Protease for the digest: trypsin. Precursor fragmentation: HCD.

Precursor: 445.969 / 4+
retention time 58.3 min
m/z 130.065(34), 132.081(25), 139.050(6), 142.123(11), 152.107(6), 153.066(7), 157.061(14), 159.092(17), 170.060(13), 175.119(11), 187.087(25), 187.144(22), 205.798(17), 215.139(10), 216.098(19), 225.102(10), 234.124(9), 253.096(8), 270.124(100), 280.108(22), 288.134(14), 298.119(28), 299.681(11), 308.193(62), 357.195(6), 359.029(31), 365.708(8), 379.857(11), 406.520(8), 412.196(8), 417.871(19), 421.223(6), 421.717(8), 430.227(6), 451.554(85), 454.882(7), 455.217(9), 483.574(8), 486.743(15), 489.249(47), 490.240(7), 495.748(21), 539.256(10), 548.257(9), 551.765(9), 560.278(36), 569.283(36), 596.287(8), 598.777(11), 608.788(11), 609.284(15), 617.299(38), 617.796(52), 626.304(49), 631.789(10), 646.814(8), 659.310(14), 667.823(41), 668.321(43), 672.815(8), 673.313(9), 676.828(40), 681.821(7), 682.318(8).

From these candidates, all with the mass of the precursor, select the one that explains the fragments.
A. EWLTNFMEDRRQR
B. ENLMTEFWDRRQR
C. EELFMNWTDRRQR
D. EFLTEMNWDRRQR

A; EWLTNFMEDRRQR. Matched b and y ions: 13 for A, 4 for B, 4 for C and 4 for D.

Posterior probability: 99%
Ions assigned: 451.55 = y10 3+ | 308.19 = y4 2+ | 617.80 = y9-NH3 2+ | 626.30 = y9 2+ | 489.25 = y11 3+ | 668.32 = y10-NH3 2+ | 667.82 = y10-H2O 2+ | 676.83 = y10 2+ | 617.30 = y9-H2O 2+ | 569.28 = y8 2+ | 560.28 = y8-H2O 2+ | 298.12 = b2-H2O | 187.14 = int LT-CO | 495.75 = y7 2+ | 216.10 = int TN | 417.87 = y9 3+ | 205.80 = y4 3+ | 159.09 = imm W | 486.74 = y7-H2O 2+ | 288.13 = a2 | 379.86 = y8 3+ | 299.68 = y4-NH3 2+ | 175.12 = y1 | 215.14 = int LT | 365.71 = y5 2+ | 421.72 = y6-NH3 2+ | 430.23 = y6 2+ | 421.22 = y6-H2O 2+ | 357.20 = y5-NH3 2+